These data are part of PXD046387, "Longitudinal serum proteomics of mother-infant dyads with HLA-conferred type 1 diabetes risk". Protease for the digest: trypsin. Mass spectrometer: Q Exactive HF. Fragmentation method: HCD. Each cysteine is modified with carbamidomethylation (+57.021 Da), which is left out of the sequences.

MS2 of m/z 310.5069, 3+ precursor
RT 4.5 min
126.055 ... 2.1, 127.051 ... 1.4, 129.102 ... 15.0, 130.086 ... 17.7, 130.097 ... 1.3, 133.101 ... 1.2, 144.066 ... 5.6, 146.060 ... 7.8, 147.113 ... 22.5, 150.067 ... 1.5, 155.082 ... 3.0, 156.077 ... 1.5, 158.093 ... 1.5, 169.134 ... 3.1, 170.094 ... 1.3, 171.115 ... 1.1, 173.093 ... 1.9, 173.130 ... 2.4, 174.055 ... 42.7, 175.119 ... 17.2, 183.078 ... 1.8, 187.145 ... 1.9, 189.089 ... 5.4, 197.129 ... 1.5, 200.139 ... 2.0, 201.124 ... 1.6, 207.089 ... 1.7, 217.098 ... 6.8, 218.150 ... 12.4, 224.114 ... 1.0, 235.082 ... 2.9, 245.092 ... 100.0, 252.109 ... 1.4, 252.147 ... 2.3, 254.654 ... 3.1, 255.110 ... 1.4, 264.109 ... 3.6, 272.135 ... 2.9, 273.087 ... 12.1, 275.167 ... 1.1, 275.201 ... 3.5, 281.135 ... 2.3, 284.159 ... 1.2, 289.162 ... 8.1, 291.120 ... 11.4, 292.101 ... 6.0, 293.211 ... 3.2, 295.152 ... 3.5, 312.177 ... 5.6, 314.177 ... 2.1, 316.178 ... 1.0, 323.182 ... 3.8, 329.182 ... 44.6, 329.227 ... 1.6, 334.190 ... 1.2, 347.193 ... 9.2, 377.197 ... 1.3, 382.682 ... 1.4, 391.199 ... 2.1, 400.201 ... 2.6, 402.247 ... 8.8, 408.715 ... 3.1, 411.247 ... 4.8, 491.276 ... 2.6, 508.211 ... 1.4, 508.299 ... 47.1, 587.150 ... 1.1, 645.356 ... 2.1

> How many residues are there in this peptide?
Residues: 8.

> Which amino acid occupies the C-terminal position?
Arginine, symbol R.

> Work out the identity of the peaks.
158.093 [y1-NH3]; 171.115 [b2]; 175.119 [y1]; 254.654 [y4 2+]; 295.152 [y2-NH3]; 312.177 [y2]; 323.182 [y5 2+]; 400.201 [y7-NH3 2+]; 408.715 [y7 2+]; 411.247 [y3]; 491.276 [y4-NH3]; 508.299 [y4]; 645.356 [y5]

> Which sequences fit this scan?
LGNHPVHR, probability 0.99

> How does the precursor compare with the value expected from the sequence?
From the calculated m/z, 310.5070, an error of -0.3 ppm follows.

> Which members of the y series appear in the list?
y1, y2, y3, y4, y5 and y7.

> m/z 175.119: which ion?
At m/z 175.119 the ion is y1, which denotes the last residue (R), charge 1+.

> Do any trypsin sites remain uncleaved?
No missed sites.